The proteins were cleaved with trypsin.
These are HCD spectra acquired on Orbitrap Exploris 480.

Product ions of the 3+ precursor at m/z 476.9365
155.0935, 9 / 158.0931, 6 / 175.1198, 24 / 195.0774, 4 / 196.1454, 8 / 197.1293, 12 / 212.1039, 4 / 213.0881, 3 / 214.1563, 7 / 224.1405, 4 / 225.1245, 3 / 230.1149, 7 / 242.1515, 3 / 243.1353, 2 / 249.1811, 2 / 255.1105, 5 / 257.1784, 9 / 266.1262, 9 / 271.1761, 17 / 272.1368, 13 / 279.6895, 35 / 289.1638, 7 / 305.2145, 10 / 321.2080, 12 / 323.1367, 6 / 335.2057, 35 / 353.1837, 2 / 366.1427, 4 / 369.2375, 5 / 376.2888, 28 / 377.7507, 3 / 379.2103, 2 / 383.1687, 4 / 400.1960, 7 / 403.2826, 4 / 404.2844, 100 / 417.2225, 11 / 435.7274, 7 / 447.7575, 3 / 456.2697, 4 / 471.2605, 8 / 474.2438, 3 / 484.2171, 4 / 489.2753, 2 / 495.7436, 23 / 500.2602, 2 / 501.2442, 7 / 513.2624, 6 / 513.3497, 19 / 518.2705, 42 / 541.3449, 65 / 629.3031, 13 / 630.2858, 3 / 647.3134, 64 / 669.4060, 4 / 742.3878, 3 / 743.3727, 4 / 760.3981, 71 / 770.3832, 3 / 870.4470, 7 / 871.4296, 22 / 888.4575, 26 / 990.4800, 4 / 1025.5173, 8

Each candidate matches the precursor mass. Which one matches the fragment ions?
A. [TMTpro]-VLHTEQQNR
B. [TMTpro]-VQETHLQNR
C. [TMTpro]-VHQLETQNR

Answer: C

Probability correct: 0.99
Interpreted peaks: 158.0931: y1-NH3 | 175.1198: y1 | 212.1039: int. TQ-H2O | 214.1563: int. QL-CO | 225.1245: int. LE-H2O | 230.1149: int. TQ | 242.1515: int. QL | 243.1353: int. LE | 266.1262: int. HQ | 271.1761: b2²⁺ | 272.1368: y2-NH3 | 289.1638: y2 | 305.2145: cleaved tag | 335.2057: b3²⁺ | 376.2888: a1 | 379.2103: int. HQL | 400.1960: y3-NH3 | 404.2844: b1 | 417.2225: y3 | 435.7274: y7-H2O²⁺ | 447.7575: b5-NH3²⁺ | 456.2697: b5²⁺ | 471.2605: p-NH3³⁺ | 500.2602: y4-H2O | 501.2442: y4-NH3 | 513.2624: y8²⁺ | 513.3497: a2 | 518.2705: y4 | 541.3449: b2 | 629.3031: y5-H2O | 630.2858: y5-NH3 | 647.3134: y5 | 669.4060: b3 | 742.3878: y6-H2O | 743.3727: y6-NH3 | 760.3981: y6 | 870.4470: y7-H2O | 871.4296: y7-NH3 | 888.4575: y7 | 1025.5173: y8